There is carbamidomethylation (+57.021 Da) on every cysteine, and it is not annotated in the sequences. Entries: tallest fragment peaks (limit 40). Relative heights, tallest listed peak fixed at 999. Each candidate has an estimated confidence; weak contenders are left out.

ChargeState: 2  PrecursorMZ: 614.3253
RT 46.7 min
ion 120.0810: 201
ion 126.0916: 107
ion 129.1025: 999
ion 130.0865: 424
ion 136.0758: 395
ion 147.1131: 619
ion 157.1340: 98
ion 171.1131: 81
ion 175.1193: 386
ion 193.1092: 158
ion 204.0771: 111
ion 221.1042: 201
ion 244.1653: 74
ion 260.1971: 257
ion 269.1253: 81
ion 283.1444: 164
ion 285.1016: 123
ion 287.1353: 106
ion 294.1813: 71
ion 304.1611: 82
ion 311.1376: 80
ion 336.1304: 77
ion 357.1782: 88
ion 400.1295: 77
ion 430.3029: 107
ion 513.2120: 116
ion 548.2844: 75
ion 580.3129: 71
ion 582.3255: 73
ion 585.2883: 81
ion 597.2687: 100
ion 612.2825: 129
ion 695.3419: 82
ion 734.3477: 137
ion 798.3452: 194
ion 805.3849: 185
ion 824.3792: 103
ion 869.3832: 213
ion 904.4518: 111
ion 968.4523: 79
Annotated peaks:
y_1	147.1131
y_2	260.1971
y_4	430.3029
b_2	285.1016
b_3	400.1295
b_4	513.2120
b_5	612.2825
b_7	798.3452
b_8	869.3832
b_9	968.4523
y_1-H2O	129.1025
y_1-NH3	130.0865
b_2-CH4SO	221.1042
b_3-CH4SO	336.1304
b_5-CH4SO	548.2844
b_7-CH4SO	734.3477
b_8-CH4SO	805.3849
b_9-CH4SO	904.4518
prec-CH4SO++	582.3255
int VADA	357.1782
Best match: HM(+15.99)DIVADAVIK (0.99)
Mods: oxidation on M2; Formula: C53H90N14O17S; Calculated mass: 1226.6329 Da; Precursor mass error: +2.6 ppm; Explained intensity: 62%; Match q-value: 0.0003; Taxon: Treponema denticola; Order taken from the database: H1-M2, A6-D7

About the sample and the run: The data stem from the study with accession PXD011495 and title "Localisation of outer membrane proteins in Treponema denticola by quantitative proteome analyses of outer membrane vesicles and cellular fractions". The material is from Treponema denticola ATCC 35405. Sample conditions: strain: ATCC 35405. Protease for the digest: trypsin. Fragment spectra were generated by HCD and measured on Q Exactive.